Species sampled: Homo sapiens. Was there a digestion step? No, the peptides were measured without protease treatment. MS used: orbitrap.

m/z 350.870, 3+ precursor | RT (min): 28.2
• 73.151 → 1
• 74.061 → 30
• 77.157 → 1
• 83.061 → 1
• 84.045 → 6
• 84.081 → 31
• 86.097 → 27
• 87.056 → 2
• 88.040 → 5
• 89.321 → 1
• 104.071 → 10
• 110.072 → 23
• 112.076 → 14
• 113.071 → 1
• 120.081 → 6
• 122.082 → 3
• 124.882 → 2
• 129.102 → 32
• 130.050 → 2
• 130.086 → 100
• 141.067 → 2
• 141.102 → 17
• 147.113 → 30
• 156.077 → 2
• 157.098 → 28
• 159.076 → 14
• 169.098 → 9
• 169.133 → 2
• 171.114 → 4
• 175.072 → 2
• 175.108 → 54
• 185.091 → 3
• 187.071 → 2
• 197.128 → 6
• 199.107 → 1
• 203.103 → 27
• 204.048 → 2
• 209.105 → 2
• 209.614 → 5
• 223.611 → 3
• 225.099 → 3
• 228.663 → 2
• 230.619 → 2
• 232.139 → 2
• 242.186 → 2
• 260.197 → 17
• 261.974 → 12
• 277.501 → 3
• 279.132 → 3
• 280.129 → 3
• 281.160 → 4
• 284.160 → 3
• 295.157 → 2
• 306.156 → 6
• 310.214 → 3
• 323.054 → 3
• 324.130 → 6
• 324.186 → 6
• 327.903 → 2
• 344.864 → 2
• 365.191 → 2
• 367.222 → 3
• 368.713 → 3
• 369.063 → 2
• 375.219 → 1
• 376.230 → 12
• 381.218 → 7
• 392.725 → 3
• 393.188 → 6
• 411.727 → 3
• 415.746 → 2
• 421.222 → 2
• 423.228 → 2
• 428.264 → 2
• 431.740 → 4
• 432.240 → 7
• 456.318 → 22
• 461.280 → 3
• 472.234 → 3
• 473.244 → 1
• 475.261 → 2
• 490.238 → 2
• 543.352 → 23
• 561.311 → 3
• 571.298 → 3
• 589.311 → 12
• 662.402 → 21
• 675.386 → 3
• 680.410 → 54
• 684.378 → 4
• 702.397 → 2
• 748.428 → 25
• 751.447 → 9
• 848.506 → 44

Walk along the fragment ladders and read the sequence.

At charge 3+, a precursor m/z of 350.870 gives a neutral mass of 1049.588 Da.

With water plus a proton (19.018) as the starting point, the y ladder from the C-terminus reads:
y1 147.113: +128.095 = K
y2 260.197: +113.084 = L/I
y4 456.318: +196.121 = a gap that may be P + V (this step gives no order)
y5 543.352: +87.034 = S
y6 680.410: +137.058 = H
y7 751.447: +71.037 = A
y8 848.506: +97.059 = P
From the last y ion to the intact peptide (MH+): 202.09 = a gap that may be A + M, or C + V, or T + T (this step gives no order)

Result: [gap 202.09]PAHS[gap 196.121]LK, incomplete where a mass is shown. L is written for L/I.

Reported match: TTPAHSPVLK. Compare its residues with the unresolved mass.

The gap of 202.09 is TT, calculated 202.095.
The gap of 196.121 is PV, calculated 196.121.
Its calculated mass is 1049.587 Da, and the precursor gives 1049.588.

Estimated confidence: secure, 99%
Annotation: y1+ = 147.113, y1++ = 74.061, y2+ = 260.197, y4+ = 456.318, y4++ = 228.663, y5+ = 543.352, y6+ = 680.410, y7+ = 751.447, y7++ = 376.230, y8+ = 848.506, b2+ = 203.103, y1-H2O+ = 129.102, y1-NH3+ = 130.086, y2-H2O+ = 242.186, y6-H2O+ = 662.402, y7-H2O++ = 367.222, y8-H2O++ = 415.746, b2-H2O+ = 185.091, b5-H2O+ = 490.238, a2+ = 175.108, p-H2O+++ = 344.864, internal PA-CO = 141.102, internal PA = 169.098, internal PV-CO = 169.133, internal TP-CO = 171.114, internal PV = 197.128, internal TP = 199.107, internal AH = 209.105, internal HS = 225.099, internal SPV = 284.160, internal PAH = 306.156, internal PVL = 310.214, internal PAHS = 393.188, internal HSPV = 421.222, internal PAHSPV = 589.311, imm(K-NH3) = 84.081, imm(L/I) = 86.097, imm(H) = 110.072